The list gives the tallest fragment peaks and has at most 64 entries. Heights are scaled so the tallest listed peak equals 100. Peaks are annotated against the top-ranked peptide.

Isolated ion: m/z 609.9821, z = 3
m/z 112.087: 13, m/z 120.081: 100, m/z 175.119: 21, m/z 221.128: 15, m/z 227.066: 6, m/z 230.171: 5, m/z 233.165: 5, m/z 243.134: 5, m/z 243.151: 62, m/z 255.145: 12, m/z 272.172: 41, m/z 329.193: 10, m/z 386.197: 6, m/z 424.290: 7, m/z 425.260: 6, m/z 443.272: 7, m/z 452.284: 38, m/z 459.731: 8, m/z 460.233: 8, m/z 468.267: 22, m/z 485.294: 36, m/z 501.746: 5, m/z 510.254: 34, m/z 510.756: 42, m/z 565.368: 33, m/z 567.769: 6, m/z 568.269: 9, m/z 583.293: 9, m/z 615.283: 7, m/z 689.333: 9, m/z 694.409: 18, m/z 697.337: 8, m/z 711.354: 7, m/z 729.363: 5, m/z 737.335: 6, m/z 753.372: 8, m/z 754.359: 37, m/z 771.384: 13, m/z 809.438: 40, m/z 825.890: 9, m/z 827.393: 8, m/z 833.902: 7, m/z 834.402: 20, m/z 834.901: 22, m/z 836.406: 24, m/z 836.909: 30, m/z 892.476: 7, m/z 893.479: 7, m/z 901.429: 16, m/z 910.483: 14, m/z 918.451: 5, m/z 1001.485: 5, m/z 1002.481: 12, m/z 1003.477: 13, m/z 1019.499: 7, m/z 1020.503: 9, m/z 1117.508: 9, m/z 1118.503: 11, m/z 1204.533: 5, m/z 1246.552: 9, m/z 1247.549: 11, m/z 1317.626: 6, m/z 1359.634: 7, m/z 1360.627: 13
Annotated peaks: 175.119 = y1 +R | 272.172 = y2 +P | 485.294 = y4 +GR | 243.151 = y4 2+ | 771.384 = y7 +GND | 386.197 = y7 2+ | 918.451 = y8 +F | 459.731 = y8 2+ | 1019.499 = y9 +T | 510.254 = y9 2+ | 567.769 = y10 2+ +D | 452.284 = b1 +[+304.2071]-F | 565.368 = b2 +L | 694.409 = b3 +E | 809.438 = b4 +D | 910.483 = b5 +T | 255.145 = y2-NH3 | 468.267 = y4-NH3 | 583.293 = y5-NH3 | 697.337 = y6-NH3 | 753.372 = y7-H2O | 754.359 = y7-NH3 | 901.429 = y8-NH3 | 1001.485 = y9-H2O | 1002.481 = y9-NH3 | 501.746 = y9-NH3 2+ | 1117.508 = y10-NH3 | 1246.552 = y11-NH3 | 1359.634 = y12-NH3 | 892.476 = b5-H2O | 424.290 = a1 | 243.134 = internal LE | 112.087 = immonium R-NH3 | 120.081 = immonium F | 460.233 = y8 2+ isotope | 510.756 = y9 2+ isotope | 893.479 = b5-H2O isotope | 1003.477 = y9-NH3 isotope | 1118.503 = y10-NH3 isotope | 1247.549 = y11-NH3 isotope
Best hit: [+304.2071]-FLEDTFGNDGRPR (prob. 99%)
PTMs: a TMTpro tag on the N-terminus
Chemical formula: C74[13C]7H123N21[15N]2O25
Calculated monoisotopic mass: 1826.9236 Da
Bond coverage: 9 of 12
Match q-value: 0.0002
Taxon: Homo sapiens

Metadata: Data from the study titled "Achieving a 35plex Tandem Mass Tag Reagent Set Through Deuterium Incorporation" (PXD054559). Sample organism: Homo sapiens. Sample conditions: material: cells. Peptides were produced with trypsin as the protease. Fragmentation type: HCD.